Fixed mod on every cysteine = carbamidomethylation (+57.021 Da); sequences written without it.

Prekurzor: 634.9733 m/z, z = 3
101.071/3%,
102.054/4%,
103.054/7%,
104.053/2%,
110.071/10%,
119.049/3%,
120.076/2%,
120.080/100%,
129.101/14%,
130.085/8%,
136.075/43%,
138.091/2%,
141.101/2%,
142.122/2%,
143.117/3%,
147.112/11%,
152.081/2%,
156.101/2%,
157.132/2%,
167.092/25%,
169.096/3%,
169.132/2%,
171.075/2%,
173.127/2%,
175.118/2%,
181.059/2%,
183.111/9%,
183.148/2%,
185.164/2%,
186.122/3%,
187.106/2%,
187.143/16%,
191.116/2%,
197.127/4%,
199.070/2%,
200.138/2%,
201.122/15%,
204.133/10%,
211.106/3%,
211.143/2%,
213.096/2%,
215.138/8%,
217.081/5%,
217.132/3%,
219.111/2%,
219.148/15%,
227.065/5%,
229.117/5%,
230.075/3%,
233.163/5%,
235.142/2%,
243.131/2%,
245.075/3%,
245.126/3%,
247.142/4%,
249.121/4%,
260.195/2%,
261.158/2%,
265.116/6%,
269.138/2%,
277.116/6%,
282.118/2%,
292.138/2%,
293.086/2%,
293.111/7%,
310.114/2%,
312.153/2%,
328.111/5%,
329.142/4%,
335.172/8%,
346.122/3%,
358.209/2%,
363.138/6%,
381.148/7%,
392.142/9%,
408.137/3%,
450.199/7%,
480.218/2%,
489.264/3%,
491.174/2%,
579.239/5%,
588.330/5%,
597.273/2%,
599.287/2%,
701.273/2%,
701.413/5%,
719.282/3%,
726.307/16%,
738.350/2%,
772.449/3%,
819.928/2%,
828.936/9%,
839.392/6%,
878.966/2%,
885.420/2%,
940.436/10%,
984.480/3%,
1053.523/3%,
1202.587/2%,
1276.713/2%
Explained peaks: 147.112 y1, 204.133 y2, 335.172 y3, 450.199 y4, 579.239 y5, 726.307 y6, 839.392 y7, 940.436 y8, 1053.523 y9, 229.117 b2, 129.101 y1-H2O, 130.085 y1-NH3, 186.122 y2-H2O, 187.106 y2-NH3, 211.106 b2-H2O, 719.282 b6-H2O, 102.054 a1, 201.122 a2, 187.143 TL-CO internal, 197.127 TL-H2O internal, 199.070 DT-H2O internal, 215.138 TL internal, 217.081 DT internal, 227.065 ED-H2O internal, 233.163 LF-CO internal, 245.075 ED internal, 249.121 FE-CO internal, 261.158 LF internal, 265.116 YE-CO internal, 277.116 FE internal, 293.111 YE internal, 328.111 EDT-H2O internal, 346.122 EDT internal, 392.142 FED internal, 408.137 YED internal, 104.053 immonium M, 120.080 immonium F, 136.075 immonium Y
Best match: EVYEDTLITLFEDMGK (99%)
Chemical formula: C85H131N17O30S
Theoretical neutral mass: 1901.8968 Da
Precursor error: +0.6 ppm
Bonds covered: 10 of 15
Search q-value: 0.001
From protein: BMA-HRP-2, isoform a (Bma-hrp-2, A0A0I9NB42)
Species: Brugia malayi
Neutral mass: 1901.898 Da
Order not shown by the fragments: E1-V2, Y3-L7

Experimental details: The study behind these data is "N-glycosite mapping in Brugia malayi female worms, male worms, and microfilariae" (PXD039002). Sample from Brugia malayi. Experimental condition: material: microfilariae; time: microfilariae; treatment: PNGase F deglycosylation in 18O water; extract: total tryptic peptides (no enrichment). Proteins were subjected to digestion with trypsin. Note that the data were acquired on Q Exactive with HCD fragmentation.